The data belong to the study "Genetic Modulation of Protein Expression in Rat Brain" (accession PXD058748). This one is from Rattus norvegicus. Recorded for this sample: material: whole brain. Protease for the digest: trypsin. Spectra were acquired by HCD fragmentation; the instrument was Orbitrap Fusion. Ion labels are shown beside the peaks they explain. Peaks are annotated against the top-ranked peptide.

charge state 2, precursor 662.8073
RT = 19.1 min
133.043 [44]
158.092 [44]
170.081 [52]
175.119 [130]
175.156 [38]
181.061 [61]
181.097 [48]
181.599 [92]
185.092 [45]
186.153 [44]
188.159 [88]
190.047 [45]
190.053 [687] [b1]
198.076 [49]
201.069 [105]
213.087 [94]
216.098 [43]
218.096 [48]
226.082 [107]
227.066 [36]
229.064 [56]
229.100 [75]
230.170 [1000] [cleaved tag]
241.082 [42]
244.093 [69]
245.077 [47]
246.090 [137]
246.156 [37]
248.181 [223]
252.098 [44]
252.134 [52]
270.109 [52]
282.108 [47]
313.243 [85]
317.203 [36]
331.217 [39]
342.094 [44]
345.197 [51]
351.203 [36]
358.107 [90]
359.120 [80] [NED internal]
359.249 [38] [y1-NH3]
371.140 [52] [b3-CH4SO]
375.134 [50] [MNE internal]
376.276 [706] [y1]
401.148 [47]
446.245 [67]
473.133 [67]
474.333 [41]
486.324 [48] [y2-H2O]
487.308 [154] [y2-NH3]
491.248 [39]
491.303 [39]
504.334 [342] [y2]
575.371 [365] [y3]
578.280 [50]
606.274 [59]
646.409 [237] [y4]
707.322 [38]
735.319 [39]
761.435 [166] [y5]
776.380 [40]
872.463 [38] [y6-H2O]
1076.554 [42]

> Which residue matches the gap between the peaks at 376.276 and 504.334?
The observed gap, 128.058, agrees with the residue mass of glutamine (Q), 128.059.

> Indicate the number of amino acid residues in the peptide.
9 residues.

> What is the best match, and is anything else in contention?
1. (ac)-M(ox)MNEDAAQK(tmt), 0.98

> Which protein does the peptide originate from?
Ankyrin 2 (Ank2, F1M5N3), residues 1 to 9.